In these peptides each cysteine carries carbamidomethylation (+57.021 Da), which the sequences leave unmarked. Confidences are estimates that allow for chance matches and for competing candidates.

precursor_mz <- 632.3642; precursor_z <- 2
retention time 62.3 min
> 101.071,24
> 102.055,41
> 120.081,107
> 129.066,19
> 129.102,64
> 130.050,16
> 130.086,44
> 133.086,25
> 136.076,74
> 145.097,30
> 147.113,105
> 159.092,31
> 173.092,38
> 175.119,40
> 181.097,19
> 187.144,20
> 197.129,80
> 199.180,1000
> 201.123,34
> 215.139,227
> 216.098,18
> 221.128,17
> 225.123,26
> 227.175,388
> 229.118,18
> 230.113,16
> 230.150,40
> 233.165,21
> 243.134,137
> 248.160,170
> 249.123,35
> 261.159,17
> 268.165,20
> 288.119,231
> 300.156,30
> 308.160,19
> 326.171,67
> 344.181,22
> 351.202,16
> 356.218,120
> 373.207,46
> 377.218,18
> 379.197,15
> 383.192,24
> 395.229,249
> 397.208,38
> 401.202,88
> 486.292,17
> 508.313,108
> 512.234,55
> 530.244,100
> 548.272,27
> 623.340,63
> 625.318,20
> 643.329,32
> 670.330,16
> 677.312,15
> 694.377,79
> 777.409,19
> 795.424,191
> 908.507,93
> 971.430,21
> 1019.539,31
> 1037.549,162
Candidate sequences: {"LIEITADIFTK": 0.99}
Mods: none
Formula: C59H98N12O18
Theoretical neutral mass: 1262.7122 Da
Error: +1.3 ppm
Bond coverage: 9 of 10
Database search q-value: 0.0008
Measured neutral mass: 1262.714 Da
Peptide ends: one end was not made by the enzyme
Order taken from the database: none
Labelled peaks:
> 101.071,24 [unknown]
> 102.055,41 [Imm-E]
> 120.081,107 [Imm-F]
> 129.066,19 [unknown]
> 129.102,64 [y1-H2O]
> 130.050,16 [unknown]
> 130.086,44 [y1-NH3]
> 133.086,25 [unknown]
> 136.076,74 [unknown]
> 145.097,30 [internal TA-CO]
> 147.113,105 [y1]
> 159.092,31 [unknown]
> 173.092,38 [internal TA]
> 175.119,40 [unknown]
> 181.097,19 [unknown]
> 187.144,20 [internal IT-CO]
> 197.129,80 [internal IT-H2O]
> 199.180,1000 [a2]
> 201.123,34 [internal DI-CO]
> 215.139,227 [internal IT]
> 216.098,18 [unknown]
> 221.128,17 [internal FT-CO]
> 225.123,26 [internal IE-H2O]
> 227.175,388 [b2]
> 229.118,18 [internal DI]
> 230.113,16 [unknown]
> 230.150,40 [y2-H2O]
> 233.165,21 [internal IF-CO]
> 243.134,137 [internal IE]
> 248.160,170 [y2]
> 249.123,35 [internal FT]
> 261.159,17 [internal IF]
> 268.165,20 [unknown]
> 288.119,231 [internal TAD]
> 300.156,30 [internal ADI]
> 308.160,19 [unknown]
> 326.171,67 [internal EIT-H2O]
> 344.181,22 [internal EIT]
> 351.202,16 [unknown]
> 356.218,120 [b3]
> 373.207,46 [unknown]
> 377.218,18 [y3-H2O]
> 379.197,15 [unknown]
> 383.192,24 [unknown]
> 395.229,249 [y3]
> 397.208,38 [unknown]
> 401.202,88 [internal ITAD]
> 486.292,17 [unknown]
> 508.313,108 [y4]
> 512.234,55 [unknown]
> 530.244,100 [unknown]
> 548.272,27 [unknown]
> 623.340,63 [y5]
> 625.318,20 [unknown]
> 643.329,32 [unknown]
> 670.330,16 [unknown]
> 677.312,15 [unknown]
> 694.377,79 [y6]
> 777.409,19 [y7-H2O]
> 795.424,191 [y7]
> 908.507,93 [y8]
> 971.430,21 [unknown]
> 1019.539,31 [y9-H2O]
> 1037.549,162 [y9]

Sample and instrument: This one is from Synechococcus elongatus PCC 7942 = FACHB-805. Recorded for this sample: strain: PCC 7942; material: isolated thylakoid membranes; genotype: wild type; medium: BG11; treatment: growth light (40 µmol photons m-2 s-1); time: 14 days. The proteins had been digested by trypsin. Tandem mass spectra were obtained on Q Exactive.